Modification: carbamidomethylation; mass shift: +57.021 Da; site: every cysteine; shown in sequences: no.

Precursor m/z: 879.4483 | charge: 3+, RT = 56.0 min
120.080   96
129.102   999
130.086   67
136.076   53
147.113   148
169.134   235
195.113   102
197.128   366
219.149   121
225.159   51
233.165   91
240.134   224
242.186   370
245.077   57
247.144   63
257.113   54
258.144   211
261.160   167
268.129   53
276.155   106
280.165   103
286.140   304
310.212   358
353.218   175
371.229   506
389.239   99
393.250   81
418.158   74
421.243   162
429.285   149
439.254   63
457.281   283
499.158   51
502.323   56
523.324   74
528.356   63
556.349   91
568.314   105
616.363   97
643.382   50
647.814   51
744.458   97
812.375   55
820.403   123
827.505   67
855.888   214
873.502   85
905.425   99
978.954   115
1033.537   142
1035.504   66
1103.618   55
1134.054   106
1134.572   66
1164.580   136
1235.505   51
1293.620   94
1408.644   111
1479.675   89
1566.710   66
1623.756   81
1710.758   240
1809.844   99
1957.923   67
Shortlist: {"LKEPVLFVSGSADEMCEKNLLEK": "99%"}
Modified residues: only the fixed ones | Chemical formula: C115H190N28O38S2 | Calculated monoisotopic mass: 2635.3237 Da | Precursor mass error: -0.2 ppm | Backbone bonds with an ion: 20 of 22 | Protein: Testis-expressed protein 30 (TEX30, Q5JUR7) | Location: 151-173 | Protein's organism: Homo sapiens | Observed mass: 2635.323 Da | Residues whose order the peaks leave open: L1-K2, P4-V5
Ions assigned:
- 120.08: immonium F
- 129.10: y1-H2O
- 130.09: y1-NH3
- 147.11: y1
- 169.13: internal PV-CO
- 197.13: internal PV
- 219.15: internal FV-CO
- 225.16: b2-NH3
- 233.17: internal LF-CO
- 242.19: b2
- 245.08: internal DE
- 247.14: internal FV
- 258.14: y2-H2O
- 261.16: internal LF
- 276.16: y2
- 310.21: internal PVL
- 353.22: b3-H2O
- 371.23: b3
- 389.24: y3
- 439.25: internal EPVL
- 457.28: internal PVLF
- 502.32: y4
- 556.35: internal PVLFV
- 616.36: y5
- 643.38: internal PVLFVS
- 744.46: y6
- 812.38: y14^2+
- 827.51: b7
- 855.89: y15^2+
- 873.50: y7
- 905.43: y16^2+
- 978.95: y17^2+
- 1033.54: y8
- 1035.50: y18^2+
- 1164.58: y9
- 1293.62: y10
- 1408.64: y11
- 1479.68: y12
- 1566.71: y13
- 1623.76: y14
- 1710.76: y15
- 1809.84: y16

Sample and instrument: Taxonomy: Homo sapiens. Protease for the digest: trypsin. Tandem mass spectra were obtained by HCD.